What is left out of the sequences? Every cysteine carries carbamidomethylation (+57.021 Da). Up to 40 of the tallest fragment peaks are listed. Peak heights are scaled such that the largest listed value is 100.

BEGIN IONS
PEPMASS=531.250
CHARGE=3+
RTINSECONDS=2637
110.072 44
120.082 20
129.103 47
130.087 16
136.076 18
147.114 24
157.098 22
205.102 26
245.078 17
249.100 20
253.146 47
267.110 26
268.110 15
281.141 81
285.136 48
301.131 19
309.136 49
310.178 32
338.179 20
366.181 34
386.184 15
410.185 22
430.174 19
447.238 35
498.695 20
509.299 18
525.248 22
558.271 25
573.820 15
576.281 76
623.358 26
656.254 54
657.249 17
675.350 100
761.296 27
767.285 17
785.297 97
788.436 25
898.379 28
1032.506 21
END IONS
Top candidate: (carb)-FHTMDELVEHYK
Match confidence: 0.99
Modified residues: carbamylation on the N-terminus
Matched intensity: 46%
Source protein: Cytoplasmic protein NCK2 (NCK2, O43639)
Organism: Homo sapiens
Measured neutral mass: 1590.728 Da
Stretches of unproven order: F1-M4, D5-E6
Peak annotations:
y1 147.114
y2 310.178
y3 447.238
y4 576.281
y5 675.350
y5 2+ 338.179
y6 788.436
y8 1032.506
y1-H2O 129.103
y1-NH3 130.087
y4-H2O 558.271
b5-H2O 657.249
parent-H2O 3+ 525.248
internal VEH 366.181
internal EHY 430.174
imm H 110.072
imm F 120.082
imm Y 136.076

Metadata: The sample analysed here came from Homo sapiens. Protease: trypsin. Note that fragmentation was by HCD.